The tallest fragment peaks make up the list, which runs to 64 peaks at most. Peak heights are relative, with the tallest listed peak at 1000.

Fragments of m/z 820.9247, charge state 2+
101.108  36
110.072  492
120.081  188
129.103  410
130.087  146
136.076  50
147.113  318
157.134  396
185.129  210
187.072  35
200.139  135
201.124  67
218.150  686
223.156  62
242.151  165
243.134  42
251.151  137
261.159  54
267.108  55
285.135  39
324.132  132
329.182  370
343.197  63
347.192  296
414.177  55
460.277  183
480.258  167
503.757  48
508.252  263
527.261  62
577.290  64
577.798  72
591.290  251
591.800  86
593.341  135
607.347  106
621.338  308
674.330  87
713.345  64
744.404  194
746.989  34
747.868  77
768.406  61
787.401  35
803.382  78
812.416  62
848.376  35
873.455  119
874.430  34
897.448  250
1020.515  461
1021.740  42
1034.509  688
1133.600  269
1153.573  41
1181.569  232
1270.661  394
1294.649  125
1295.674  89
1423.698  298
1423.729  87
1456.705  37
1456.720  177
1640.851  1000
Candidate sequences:
- ALGEHLFEHFIEAK, very strong, 99%
Modifications: none
Formula: C77H113N19O21
Bond coverage: 12 of 13
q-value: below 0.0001
From protein: Glutamine synthetase (glnA, P12425)
Residues: 408-421
Species: Bacillus subtilis
Precursor neutral mass: 1639.835 Da
Identified fragments: 1640.851: precursor+; 1034.509: b9+; 218.150: y2+; 110.072: imm H; 1020.515: y8+; 129.103: y1-H2O+; 157.134: a2+; 1270.661: y10+; 329.182: y3-H2O+; 147.113: y1+; 621.338: b6+; 1423.698: b12+; 347.192: y3+; 1133.600: y9+; 508.252: b5+; 591.290: b10++; 897.448: b8+; 1181.569: b10+; 185.129: b2+; 744.404: y6+; 120.081: imm F; 460.277: y4+; 1456.720: y12+; 480.258: a5+; 242.151: b3+; 130.087: y1-NH3+; 251.151: internal-HL; 593.341: a6+; 200.139: y2-H2O+; 324.132: internal-GEH; 1294.649: b11+; 873.455: y7+; 607.347: y5+; 747.868: b13++; 201.124: y2-NH3+; 527.261: internal-EHLF; 812.416: precursor-NH3++; 223.156: internal-HL-CO; 768.406: b7+; 414.177: internal-FEH; 267.108: internal-EH; 261.159: internal-LF; 243.134: internal-IE; 1153.573: a10+; 285.135: internal-HF; 101.108: imm K; 187.072: internal-GE

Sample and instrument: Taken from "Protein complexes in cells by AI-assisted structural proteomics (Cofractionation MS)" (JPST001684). The sample was obtained from Bacillus subtilis subsp. subtilis str. 168. Conditions of this sample: strain: 168. The proteins underwent trypsin digestion. The instrument used was Q Exactive.